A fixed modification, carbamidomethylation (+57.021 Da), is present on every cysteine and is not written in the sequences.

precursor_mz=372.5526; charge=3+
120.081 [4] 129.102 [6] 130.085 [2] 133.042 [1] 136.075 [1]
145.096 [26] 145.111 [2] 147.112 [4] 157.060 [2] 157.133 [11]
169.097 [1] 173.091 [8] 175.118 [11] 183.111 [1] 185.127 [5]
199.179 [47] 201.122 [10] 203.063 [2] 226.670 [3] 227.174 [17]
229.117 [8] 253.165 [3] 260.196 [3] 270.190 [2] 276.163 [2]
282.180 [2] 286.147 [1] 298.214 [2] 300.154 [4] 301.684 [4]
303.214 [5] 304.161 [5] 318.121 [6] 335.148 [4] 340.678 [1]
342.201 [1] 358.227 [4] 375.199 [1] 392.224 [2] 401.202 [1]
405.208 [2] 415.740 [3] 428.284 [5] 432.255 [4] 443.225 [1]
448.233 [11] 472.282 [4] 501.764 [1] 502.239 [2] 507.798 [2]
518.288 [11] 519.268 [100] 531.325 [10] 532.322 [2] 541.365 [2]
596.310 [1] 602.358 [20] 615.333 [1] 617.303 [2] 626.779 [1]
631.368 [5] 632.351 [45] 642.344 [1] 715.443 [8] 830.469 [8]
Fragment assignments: 175.12: y1; 303.21: y2; 432.26: y3; 531.33: y4; 602.36: y5; 301.68: y5++; 715.44: y6; 358.23: y6++; 830.47: y7; 415.74: y7++; 472.28: y8++; 507.80: y9++; 173.09: b2; 401.20: b4; 145.10: a2; 300.15: internal ALD; 342.20: internal LDI
Assignment: TALDIAVEKR 99%
Modifications: none
Elemental formula: C48H86N14O16
Precursor mass error: +1.2 ppm
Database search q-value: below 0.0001
Species: Caenorhabditis elegans
Neutral mass: 1114.636 Da

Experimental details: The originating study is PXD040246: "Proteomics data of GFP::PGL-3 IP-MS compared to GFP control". The sample was taken from Caenorhabditis elegans. Conditions of this sample: material: embryos; treatment: heat stress (26 °C); extract: GFP-Trap immunoprecipitation. Digestion: trypsin. Acquisition details: instrument Orbitrap Exploris 480, fragmentation HCD.